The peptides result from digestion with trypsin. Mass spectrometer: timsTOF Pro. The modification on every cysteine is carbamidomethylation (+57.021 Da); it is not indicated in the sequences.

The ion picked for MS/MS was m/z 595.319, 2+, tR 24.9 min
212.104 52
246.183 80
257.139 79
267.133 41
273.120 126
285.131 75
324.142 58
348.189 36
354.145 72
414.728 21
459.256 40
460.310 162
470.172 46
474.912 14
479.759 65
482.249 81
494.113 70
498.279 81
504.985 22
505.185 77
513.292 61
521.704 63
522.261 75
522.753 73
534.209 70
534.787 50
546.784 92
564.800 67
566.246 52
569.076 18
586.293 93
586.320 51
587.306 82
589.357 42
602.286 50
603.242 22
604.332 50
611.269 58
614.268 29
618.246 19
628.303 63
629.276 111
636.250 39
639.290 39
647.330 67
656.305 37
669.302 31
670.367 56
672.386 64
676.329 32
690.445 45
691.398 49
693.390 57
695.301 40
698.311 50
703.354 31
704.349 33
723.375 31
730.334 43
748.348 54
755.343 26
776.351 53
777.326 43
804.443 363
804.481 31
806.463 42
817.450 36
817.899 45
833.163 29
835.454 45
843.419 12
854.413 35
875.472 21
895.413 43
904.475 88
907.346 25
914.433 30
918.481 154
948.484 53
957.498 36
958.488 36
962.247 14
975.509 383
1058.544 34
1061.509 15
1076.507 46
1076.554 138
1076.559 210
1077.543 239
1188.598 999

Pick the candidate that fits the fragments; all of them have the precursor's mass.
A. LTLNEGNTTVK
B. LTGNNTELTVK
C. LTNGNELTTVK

B, namely LTGNNTELTVK. Counting the matched b and y ions gives 4 for A, 9 for B and 5 for C.

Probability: 90%
Explained peaks: 246.18 (y2) | 460.31 (y4) | 589.36 (y5) | 804.44 (y7) | 918.48 (y8) | 975.51 (y9) | 1076.56 (y10) | 730.33 (b7) | 843.42 (b8) | 672.39 (y6-H2O) | 957.50 (y9-H2O) | 958.49 (y9-NH3) | 1058.54 (y10-H2O) | 586.32 (precursor-H2O++) | 273.12 (int TGN)